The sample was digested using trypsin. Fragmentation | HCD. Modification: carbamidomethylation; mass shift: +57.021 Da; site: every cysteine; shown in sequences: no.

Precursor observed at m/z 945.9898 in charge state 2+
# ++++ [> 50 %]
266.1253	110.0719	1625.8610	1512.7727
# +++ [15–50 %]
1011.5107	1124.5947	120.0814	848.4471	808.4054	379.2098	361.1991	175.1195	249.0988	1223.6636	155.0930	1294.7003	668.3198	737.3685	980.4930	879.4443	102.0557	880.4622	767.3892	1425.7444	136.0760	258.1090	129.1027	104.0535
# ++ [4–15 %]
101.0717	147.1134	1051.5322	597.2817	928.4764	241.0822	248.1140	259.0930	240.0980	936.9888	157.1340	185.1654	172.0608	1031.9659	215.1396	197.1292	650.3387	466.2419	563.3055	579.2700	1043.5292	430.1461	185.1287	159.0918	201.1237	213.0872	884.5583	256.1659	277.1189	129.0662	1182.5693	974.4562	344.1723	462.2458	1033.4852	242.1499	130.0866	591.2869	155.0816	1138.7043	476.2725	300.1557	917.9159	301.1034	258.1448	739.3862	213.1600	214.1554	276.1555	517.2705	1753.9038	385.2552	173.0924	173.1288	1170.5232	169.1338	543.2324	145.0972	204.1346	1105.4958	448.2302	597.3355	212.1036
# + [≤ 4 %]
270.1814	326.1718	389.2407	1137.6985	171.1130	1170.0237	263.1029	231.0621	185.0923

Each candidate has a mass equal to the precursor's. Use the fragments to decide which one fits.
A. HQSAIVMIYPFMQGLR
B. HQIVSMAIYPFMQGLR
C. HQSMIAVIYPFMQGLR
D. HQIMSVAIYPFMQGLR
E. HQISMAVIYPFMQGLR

E - HQISMAVIYPFMQGLR. b and y ion matches: 10 for A, 12 for B, 14 for C, 14 for D and 17 for E.

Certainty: 99%
Fragment ions: 101.0717 is imm. Q; 104.0535 is imm. M; 110.0719 is imm. H; 120.0814 is imm. F; 136.0760 is imm. Y; 171.1130 is internal AV; 173.1288 is internal IS-CO; 175.1195 is y1; 185.1654 is internal VI-CO; 201.1237 is internal IS; 213.1600 is internal VI; 214.1554 is internal QI-CO; 242.1499 is internal QI; 248.1140 is b2-H2O; 249.0988 is b2-NH3; 266.1253 is b2; 361.1991 is b3-H2O; 379.2098 is b3; 448.2302 is b4-H2O; 466.2419 is b4; 579.2700 is b5-H2O; 597.2817 is b5; 668.3198 is b6; 767.3892 is b7; 848.4471 is y7; 936.9888 is prec-H2O++; 1011.5107 is y8; 1043.5292 is b9; 1124.5947 is y9; 1223.6636 is y10; 1294.7003 is y11; 1425.7444 is y12; 1512.7727 is y13; 1625.8610 is y14; 1753.9038 is y15